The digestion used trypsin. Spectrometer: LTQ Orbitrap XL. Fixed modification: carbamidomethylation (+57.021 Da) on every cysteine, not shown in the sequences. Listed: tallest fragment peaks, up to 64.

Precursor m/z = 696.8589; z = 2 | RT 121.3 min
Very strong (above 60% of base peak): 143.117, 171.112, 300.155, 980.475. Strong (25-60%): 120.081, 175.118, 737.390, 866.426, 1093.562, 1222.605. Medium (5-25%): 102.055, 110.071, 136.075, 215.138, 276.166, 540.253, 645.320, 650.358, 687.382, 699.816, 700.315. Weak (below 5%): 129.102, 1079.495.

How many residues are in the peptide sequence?
Residue count: 12.

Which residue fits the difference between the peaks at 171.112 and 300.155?
A residue mass of 129.043, that of glutamate (E), matches the observed gap of 129.043.

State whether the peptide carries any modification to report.
No, there is none to report.

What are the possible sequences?
AVEINESFQVTR
Match confidence: 99%

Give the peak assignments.
102.055  Imm-E
120.081  Imm-F
143.117  a2
171.112  b2
175.118  y1
276.166  y2
300.155  b3
650.358  y5
737.390  y6
866.426  y7
980.475  y8
1093.562  y9
1222.605  y10

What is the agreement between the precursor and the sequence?
m/z (calc) = 696.8595; error = -0.9 ppm.

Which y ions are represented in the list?
y1, y2, y5, y6, y7, y8, y9 and y10.